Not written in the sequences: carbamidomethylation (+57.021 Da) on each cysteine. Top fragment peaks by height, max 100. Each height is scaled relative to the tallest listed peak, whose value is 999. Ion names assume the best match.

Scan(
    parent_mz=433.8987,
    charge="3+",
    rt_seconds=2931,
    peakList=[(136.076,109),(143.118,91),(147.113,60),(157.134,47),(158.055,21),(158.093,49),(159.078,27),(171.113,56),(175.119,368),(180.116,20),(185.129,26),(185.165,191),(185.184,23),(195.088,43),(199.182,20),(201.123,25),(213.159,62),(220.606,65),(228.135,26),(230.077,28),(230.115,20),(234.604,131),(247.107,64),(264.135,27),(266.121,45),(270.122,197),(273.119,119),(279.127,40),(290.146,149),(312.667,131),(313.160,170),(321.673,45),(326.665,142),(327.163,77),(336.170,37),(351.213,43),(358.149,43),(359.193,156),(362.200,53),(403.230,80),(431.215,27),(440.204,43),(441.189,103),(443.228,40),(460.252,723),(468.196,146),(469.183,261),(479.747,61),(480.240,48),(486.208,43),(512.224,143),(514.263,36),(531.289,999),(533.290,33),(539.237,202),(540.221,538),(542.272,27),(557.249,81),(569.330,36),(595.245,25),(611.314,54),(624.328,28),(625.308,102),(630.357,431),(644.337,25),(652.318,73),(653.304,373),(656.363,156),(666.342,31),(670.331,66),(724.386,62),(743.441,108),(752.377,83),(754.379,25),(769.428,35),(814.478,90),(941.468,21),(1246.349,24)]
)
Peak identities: 531.289 (y5), 460.252 (y4), 540.221 (b5-NH3), 630.357 (y6), 653.304 (b6-NH3), 175.119 (y1), 469.183 (b4-NH3), 539.237 (b5-H2O), 270.122 (b5-H2O++), 185.165 (internal LV-CO), 290.146 (y2), 468.196 (b4-H2O), 326.665 (b6-H2O++), 234.604 (b4-H2O++), 273.119 (y2-NH3), 136.076 (imm. Y), 743.441 (y7), 143.118 (internal VA-CO), 814.478 (y8), 752.377 (b7-NH3), 557.249 (b5), 403.230 (y3), 652.318 (b6-H2O), 670.331 (b6), 213.159 (internal LV), 171.113 (internal VA), 158.093 (y1-NH3), 157.134 (internal AL-CO), 195.088 (internal GH), 486.208 (b4), 358.149 (internal YGH), 443.228 (y4-NH3), 279.127 (b5++), 514.263 (y5-NH3), 264.135 (a2), 228.135 (internal VAG), 185.129 (internal AL)
Potential peptides: {"QYGHALVAGIDR": "very strong, 99%"}
Theoretical neutral mass: 1298.6731 Da
Precursor mass error: +0.9 ppm
Explained intensity: 74%
Backbone bonds with an ion: 8 of 11
Measured neutral mass: 1298.674 Da
Order not shown by the fragments: Q1-H4

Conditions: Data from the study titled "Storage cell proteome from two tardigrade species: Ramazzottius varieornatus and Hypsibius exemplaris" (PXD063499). Species listed for the study: Ramazzottius varieornatus and Hypsibius exemplaris. Digest: trypsin. Fragmentation was carried out by HCD, with Orbitrap Exploris 480 as the instrument.